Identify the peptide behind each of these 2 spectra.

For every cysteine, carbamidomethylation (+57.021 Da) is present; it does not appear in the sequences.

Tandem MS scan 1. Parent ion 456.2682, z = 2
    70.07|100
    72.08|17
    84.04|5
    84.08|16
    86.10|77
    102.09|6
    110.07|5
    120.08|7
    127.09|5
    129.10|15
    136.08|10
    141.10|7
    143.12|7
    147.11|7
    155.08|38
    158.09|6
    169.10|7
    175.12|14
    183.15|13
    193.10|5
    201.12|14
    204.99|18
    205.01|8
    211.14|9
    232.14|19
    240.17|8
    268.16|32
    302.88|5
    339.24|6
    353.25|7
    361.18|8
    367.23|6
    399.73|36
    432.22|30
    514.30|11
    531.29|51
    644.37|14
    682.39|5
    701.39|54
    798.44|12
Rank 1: LPGIVAEGR
Probability correct: 99%
Mass error: -1.9 ppm
Peak assignments: 70.07 is imm(P) | 86.10 is imm(L/I) | 701.39 is y(7) | 531.29 is y(5) | 155.08 is PG internal | 399.73 is y(8)^2 | 268.16 is b(3) | 432.22 is y(4) | 232.14 is y(2) | 72.08 is imm(V) | 175.12 is y(1) | 644.37 is y(6) | 183.15 is a(2) | 798.44 is y(8) | 211.14 is b(2) | 240.17 is a(3) | 361.18 is y(3) | 367.23 is PGIV internal | 158.09 is y(1)-NH3 | 84.04 is imm(E-H2O) | 127.09 is PG-CO internal

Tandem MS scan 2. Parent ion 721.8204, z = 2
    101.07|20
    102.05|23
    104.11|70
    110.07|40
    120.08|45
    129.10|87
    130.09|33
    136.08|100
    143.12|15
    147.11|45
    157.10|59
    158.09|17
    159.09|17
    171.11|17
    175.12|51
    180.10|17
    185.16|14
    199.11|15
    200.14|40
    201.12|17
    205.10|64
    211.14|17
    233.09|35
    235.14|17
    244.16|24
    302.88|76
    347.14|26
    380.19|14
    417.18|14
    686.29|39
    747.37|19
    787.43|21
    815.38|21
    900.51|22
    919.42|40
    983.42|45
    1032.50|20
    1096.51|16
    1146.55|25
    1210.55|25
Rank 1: TMNLGDFNDIM[+15.9949]R
Probability correct: 90%
Mass error: -4.7 ppm
Peak assignments: 205.10 is a(2) | 175.12 is y(1) | 983.42 is y(8) | 120.08 is imm(F) | 919.42 is y(8)-CH4SO | 233.09 is b(2) | 347.14 is b(3) | 1146.55 is y(10)-CH4SO | 1210.55 is y(10) | 1032.50 is y(9)-CH4SO | 747.37 is y(6)-CH4SO | 158.09 is y(1)-NH3 | 1096.51 is y(9)

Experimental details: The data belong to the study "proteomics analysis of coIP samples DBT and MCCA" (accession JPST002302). The material is from Mus musculus. Heart lysates in RIPA buffer immunoprecipitated with anti-DBT, anti-MCCA or IgG on protein G beads; tryptic peptides analysed label-free by nanoLC C18 on Q Exactive HF, positive ESI, data-dependent acquisition. Sample conditions: treatment: anti-DBT antibody pull-down. Digestion: trypsin. The technique used to fragment the peptides was HCD.